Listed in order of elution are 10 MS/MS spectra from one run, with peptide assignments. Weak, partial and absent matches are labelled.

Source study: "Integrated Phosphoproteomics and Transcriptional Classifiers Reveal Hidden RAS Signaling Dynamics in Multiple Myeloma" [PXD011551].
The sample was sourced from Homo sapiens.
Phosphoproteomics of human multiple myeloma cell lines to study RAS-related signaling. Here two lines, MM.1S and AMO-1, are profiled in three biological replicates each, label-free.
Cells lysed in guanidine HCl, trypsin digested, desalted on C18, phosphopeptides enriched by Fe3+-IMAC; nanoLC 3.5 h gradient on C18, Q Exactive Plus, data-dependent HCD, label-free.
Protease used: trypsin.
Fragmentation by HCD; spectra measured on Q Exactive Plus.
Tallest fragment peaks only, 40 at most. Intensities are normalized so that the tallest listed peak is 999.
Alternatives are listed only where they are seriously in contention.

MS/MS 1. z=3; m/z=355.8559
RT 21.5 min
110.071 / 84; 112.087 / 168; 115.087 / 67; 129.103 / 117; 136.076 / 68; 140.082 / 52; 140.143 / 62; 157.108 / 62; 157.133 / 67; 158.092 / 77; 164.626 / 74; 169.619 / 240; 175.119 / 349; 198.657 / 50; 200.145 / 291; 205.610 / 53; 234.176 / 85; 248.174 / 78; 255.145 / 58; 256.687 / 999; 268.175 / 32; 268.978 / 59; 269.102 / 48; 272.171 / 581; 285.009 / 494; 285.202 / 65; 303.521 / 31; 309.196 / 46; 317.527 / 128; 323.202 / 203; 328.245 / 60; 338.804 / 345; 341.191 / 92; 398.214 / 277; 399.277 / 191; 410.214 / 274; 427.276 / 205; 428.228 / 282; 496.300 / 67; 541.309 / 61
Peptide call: RKAALSS[+79.9663]PR
Estimated confidence: very likely
Alternative assignments: RKAALS[+79.9663]SPR, long shot
The fragments leave the site open.
Matched intensity: 38%
Observed mass: 1064.546 Da
What each peak is, assuming the first: 112.087 imm(R-NH3) | 157.108 y1-H2O | 158.092 y1-NH3 | 169.619 b3-H2O^2 | 175.119 y1 | 255.145 y2-NH3 | 268.175 b2-NH3 | 272.171 y2 | 285.202 b2 | 323.202 precursor-H3PO4^3 | 328.245 a3 | 341.191 y3-H3PO4 | 427.276 b4 | 428.228 y4-H3PO4 | 541.309 y5-H3PO4

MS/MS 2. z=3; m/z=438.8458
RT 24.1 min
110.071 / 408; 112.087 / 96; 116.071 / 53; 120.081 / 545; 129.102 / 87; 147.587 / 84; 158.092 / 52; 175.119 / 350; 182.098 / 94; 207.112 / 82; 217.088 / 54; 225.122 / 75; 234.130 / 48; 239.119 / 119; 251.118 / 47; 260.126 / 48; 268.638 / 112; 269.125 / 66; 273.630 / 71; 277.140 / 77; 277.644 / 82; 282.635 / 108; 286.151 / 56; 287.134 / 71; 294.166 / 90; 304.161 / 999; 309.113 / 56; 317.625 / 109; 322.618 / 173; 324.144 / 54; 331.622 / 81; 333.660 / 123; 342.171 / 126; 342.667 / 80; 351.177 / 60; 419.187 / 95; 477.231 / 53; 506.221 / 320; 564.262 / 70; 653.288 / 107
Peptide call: HRS[+79.9663]NSFSDER
Estimated confidence: very likely
Matched intensity: 74%
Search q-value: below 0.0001
Observed mass: 1313.516 Da
What each peak is: 110.071 imm(H) | 112.087 imm(R-NH3) | 120.081 imm(F) | 147.587 b2^2 | 158.092 y1-NH3 | 175.119 y1 | 182.098 b3-H3PO4^2 | 239.119 b4-H3PO4^2 | 277.140 b2-NH3 | 282.635 b5-H3PO4^2 | 286.151 y2-H2O | 287.134 y2-NH3 | 294.166 b2 | 304.161 y2 | 322.618 b5-H2O^2 | 331.622 b5^2 | 419.187 y3 | 477.231 b4-H3PO4 | 506.221 y4 | 564.262 b5-H3PO4 | 653.288 y5

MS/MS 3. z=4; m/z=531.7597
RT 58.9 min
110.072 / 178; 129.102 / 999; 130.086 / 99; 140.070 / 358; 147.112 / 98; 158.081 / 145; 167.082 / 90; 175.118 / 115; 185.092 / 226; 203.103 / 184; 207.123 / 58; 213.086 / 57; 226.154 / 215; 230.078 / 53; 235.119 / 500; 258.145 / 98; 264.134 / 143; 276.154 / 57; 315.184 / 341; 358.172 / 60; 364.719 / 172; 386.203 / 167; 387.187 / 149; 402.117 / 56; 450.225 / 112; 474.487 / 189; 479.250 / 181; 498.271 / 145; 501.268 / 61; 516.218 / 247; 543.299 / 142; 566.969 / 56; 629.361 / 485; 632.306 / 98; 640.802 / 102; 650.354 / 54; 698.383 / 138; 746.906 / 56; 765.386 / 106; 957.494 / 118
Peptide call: ETPHS[+79.9663]PPGGVKGGDVPKQEK
Estimated confidence: toss-up
Alternative assignments: ET[+79.9663]PHSPPGGVKGGDVPKQEK, long shot
The fragments leave the site open.
Observed mass: 2123.010 Da
What each peak is, assuming the first: 110.072 imm(H) | 129.102 y1-H2O | 130.086 y1-NH3 | 147.112 y1 | 203.103 a2 | 207.123 int. PH-CO | 213.086 b2-H2O | 226.154 int. PK | 230.078 int. GGD | 235.119 int. PH | 258.145 y2-H2O | 276.154 y2 | 315.184 y5^2 | 358.172 int. KGGD | 364.719 y6^2 | 386.203 y3-H2O | 387.187 y3-NH3 | 402.117 int. PHS[+79.9663] | 479.250 y9^2 | 498.271 y15^3 | 543.299 y10^2 | 629.361 y5 | 698.383 y14^2 | 746.906 y15^2 | 957.494 y9

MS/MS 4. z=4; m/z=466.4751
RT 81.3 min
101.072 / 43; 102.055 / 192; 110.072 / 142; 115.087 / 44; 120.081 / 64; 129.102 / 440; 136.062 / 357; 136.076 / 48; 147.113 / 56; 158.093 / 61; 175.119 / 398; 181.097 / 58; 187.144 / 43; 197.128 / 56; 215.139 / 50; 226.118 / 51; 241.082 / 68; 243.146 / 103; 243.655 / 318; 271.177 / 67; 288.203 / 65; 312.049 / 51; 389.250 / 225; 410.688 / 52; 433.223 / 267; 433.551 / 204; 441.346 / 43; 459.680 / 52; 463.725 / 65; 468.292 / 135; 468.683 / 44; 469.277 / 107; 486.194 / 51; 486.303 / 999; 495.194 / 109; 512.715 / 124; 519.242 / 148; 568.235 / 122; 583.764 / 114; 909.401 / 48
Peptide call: KNS[+79.9663]TGSGHSAQELPTIR
Estimated confidence: long shot
Alternative assignments: KNSTGS[+79.9663]GHSAQELPTIR, long shot; KNSTGSGHS[+79.9663]AQELPTIR, long shot; KNST[+79.9663]GSGHSAQELPTIR, long shot
The fragments leave the site open.
Observed mass: 1861.871 Da
What each peak is, assuming the first: 101.072 imm(Q) | 102.055 imm(E) | 110.072 imm(H) | 158.093 y1-NH3 | 175.119 y1 | 187.144 int. TI-CO | 197.128 int. TI-H2O | 215.139 int. TI | 226.118 b2-NH3 | 243.146 b2 | 243.655 y4^2 | 271.177 y2-NH3 | 288.203 y2 | 389.250 y3 | 459.680 b9-H2O^2 | 468.292 y4-H2O | 468.683 b9^2 | 469.277 y4-NH3 | 486.303 y4 | 495.194 b10-H2O^2 | 519.242 b11-H3PO4^2 | 568.235 b11^2 | 583.764 b12-H3PO4^2

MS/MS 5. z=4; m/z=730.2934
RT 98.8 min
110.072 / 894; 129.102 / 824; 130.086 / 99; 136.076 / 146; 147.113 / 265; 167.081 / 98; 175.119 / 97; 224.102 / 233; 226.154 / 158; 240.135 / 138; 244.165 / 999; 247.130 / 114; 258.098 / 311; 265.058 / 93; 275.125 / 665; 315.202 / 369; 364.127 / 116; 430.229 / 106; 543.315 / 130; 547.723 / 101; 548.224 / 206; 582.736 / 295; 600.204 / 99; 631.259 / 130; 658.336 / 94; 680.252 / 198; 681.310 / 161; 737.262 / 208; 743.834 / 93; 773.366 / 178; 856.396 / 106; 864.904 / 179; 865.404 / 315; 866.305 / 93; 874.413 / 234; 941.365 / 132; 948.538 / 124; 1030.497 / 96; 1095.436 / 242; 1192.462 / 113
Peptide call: HHYDS[+79.9663]DEKS[+79.9663]ETRENGVTDDLDAPK
Estimated confidence: likely
Alternative assignments: HHYDS[+79.9663]DEKSET[+79.9663]RENGVTDDLDAPK, long shot
The fragments leave the site open.
Observed mass: 2917.144 Da
What each peak is, assuming the first: 110.072 imm(H) | 129.102 y1-H2O | 130.086 y1-NH3 | 136.076 imm(Y) | 147.113 y1 | 226.154 y2-H2O | 244.165 y2 | 247.130 a2 | 275.125 b2 | 315.202 y3 | 430.229 y4 | 543.315 y5 | 658.336 y6 | 737.262 b6-H3PO4 | 773.366 y7 | 856.396 y8-H2O | 864.904 y16-H3PO4^2 | 865.404 y16-H3PO4^2 iso1 | 866.305 b7-H3PO4 | 874.413 y8 | 1030.497 y10

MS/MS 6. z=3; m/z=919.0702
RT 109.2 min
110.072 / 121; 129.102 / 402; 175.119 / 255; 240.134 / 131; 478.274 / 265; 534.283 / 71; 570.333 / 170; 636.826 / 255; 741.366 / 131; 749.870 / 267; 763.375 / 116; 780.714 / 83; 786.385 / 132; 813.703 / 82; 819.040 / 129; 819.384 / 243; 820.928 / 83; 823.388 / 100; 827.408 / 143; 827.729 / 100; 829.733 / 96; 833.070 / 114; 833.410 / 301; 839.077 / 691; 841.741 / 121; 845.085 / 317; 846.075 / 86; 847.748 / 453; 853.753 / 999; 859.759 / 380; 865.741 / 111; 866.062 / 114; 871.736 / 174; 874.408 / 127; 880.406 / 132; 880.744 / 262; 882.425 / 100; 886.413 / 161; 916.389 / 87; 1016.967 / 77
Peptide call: TTS[+79.9663]VRS[+79.9663]EAGAHPEGMEGATRPGLQR
Estimated confidence: long shot
Alternative assignments: T[+79.9663]TSVRS[+79.9663]EAGAHPEGMEGATRPGLQR, long shot; TT[+79.9663]SVRS[+79.9663]EAGAHPEGMEGATRPGLQR, long shot; T[+79.9663]TS[+79.9663]VRSEAGAHPEGMEGATRPGLQR, long shot
The fragments leave the site open.
Observed mass: 2754.189 Da
What each peak is, assuming the first: 110.072 imm(H) | 175.119 y1 | 478.274 y9^2 | 534.283 y10-NH3^2 | 570.333 y5 | 636.826 y12^2 | 741.366 y14-NH3^2 | 749.870 y14^2 | 882.425 y17^2 | 886.413 precursor-H3PO4^3 | 1016.967 y20-H3PO4^2

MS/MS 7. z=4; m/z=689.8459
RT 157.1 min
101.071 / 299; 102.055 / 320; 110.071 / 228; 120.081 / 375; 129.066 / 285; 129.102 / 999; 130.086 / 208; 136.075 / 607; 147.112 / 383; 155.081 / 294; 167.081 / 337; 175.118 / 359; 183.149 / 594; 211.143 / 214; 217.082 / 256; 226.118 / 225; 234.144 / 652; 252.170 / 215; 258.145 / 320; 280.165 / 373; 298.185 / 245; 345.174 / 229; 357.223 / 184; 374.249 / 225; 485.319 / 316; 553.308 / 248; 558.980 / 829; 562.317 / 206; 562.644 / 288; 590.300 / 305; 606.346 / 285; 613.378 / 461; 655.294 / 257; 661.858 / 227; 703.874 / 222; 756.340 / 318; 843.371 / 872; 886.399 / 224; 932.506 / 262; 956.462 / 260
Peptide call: RSLKQPLEQNQTIS[+79.9663]PLSTYEESK
Estimated confidence: likely
Alternative assignments: RSLKQPLEQNQT[+79.9663]ISPLSTYEESK, long shot
The fragments leave the site open.
Observed mass: 2755.354 Da
What each peak is, assuming the first: 101.071 imm(Q) | 102.055 imm(E) | 129.102 y1-H2O | 130.086 y1-NH3 | 136.075 imm(Y) | 147.112 y1 | 234.144 y2 | 298.185 b5-H2O^2 | 345.174 y3-H2O | 357.223 b3 | 485.319 b4 | 613.378 b5 | 655.294 y5 | 661.858 b11^2 | 703.874 b12-NH3^2 | 756.340 y6 | 843.371 y7 | 956.462 y8

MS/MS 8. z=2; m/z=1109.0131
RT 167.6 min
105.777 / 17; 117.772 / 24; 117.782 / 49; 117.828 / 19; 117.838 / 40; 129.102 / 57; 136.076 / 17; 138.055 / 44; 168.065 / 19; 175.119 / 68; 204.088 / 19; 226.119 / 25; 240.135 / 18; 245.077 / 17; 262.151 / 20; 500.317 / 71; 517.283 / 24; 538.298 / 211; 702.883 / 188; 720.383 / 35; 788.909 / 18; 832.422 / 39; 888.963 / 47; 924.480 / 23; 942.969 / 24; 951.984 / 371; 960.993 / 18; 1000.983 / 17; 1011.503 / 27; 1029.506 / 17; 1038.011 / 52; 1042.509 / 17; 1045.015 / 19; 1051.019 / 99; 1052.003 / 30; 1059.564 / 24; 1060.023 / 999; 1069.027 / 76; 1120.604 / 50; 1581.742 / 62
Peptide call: TDGS[+79.9663]ISGDRQPVTVADYISR
Estimated confidence: very likely
Alternative assignments: T[+79.9663]DGSISGDRQPVTVADYISR, long shot
The fragments leave the site open.
Matched intensity: 72%
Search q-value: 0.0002
Observed mass: 2216.012 Da
What each peak is, assuming the first: 136.076 imm(Y) | 175.119 y1 | 226.119 int. QP | 262.151 y2 | 538.298 y4 | 702.883 y12^2 | 788.909 y14^2 | 832.422 y15^2 | 888.963 y16^2 | 924.480 y8 | 951.984 y18-H3PO4^2 | 1000.983 y18^2 | 1060.023 precursor-H3PO4^2 | 1120.604 y10 | 1581.742 b16-H3PO4

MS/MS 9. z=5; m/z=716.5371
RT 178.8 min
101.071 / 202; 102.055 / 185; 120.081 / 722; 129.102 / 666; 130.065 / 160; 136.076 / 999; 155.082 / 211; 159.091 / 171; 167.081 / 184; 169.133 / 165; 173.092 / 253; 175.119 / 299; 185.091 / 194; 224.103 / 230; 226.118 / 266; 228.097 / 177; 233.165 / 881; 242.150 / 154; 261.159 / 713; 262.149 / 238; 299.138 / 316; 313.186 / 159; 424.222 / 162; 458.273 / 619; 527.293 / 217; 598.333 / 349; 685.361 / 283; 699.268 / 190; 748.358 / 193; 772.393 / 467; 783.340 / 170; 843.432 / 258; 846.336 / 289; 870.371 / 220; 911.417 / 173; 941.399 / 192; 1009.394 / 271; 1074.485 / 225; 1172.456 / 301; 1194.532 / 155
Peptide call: INKTS[+79.9663]PVTASDPAGPSYAAATLQASSAASSAS[+79.9663]PVSR
Estimated confidence: toss-up
Alternative assignments: INKT[+79.9663]SPVTASDPAGPSYAAATLQASSAASSAS[+79.9663]PVSR, long shot; INKTSPVTAS[+79.9663]DPAGPSYAAATLQASSAASSAS[+79.9663]PVSR, long shot; INKTSPVT[+79.9663]ASDPAGPSYAAATLQASSAASSAS[+79.9663]PVSR, long shot
The fragments leave the site open.
Observed mass: 3577.649 Da
What each peak is, assuming the first: 101.071 imm(Q) | 136.076 imm(Y) | 175.119 y1 | 226.118 int. PAG | 262.149 y2 | 313.186 int. LQA | 458.273 y4 | 527.293 y5-H3PO4 | 598.333 y6-H3PO4 | 685.361 y7-H3PO4 | 772.393 y8-H3PO4 | 783.340 y7 | 843.432 y9-H3PO4 | 870.371 y8 | 941.399 y9 | 1194.532 b11

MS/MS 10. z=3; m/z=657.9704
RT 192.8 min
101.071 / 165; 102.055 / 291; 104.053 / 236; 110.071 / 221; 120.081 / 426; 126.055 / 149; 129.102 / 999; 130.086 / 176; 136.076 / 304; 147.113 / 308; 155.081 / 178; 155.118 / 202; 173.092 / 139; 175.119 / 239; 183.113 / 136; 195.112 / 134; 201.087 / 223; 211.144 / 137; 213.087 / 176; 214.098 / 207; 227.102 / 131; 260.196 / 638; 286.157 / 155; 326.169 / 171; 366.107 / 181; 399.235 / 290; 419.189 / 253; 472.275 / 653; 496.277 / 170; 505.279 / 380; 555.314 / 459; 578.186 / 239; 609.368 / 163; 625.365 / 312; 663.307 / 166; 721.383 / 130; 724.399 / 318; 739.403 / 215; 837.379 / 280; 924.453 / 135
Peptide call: KAAAGPLDMS[+79.9663]LPST[+79.9663]PDIK
Estimated confidence: very likely
Alternative assignments: KAAAGPLDMS[+79.9663]LPS[+79.9663]TPDIK, long shot
The fragments leave the site open.
Matched intensity: 60%
Observed mass: 1970.889 Da
What each peak is, assuming the first: 104.053 imm(M) | 129.102 y1-H2O | 130.086 y1-NH3 | 147.113 y1 | 155.081 int. GP | 183.113 b2-NH3 | 211.144 int. PL | 213.087 int. PD | 260.196 y2 | 326.169 int. PLD | 366.107 int. PST[+79.9663] | 399.235 b5 | 419.189 y7^2 | 472.275 y4 | 555.314 y5-H3PO4 | 578.186 int. PST[+79.9663]PD | 609.368 b7 | 724.399 b8 | 739.403 y7-H3PO4 | 837.379 y7 | 924.453 b10-H3PO4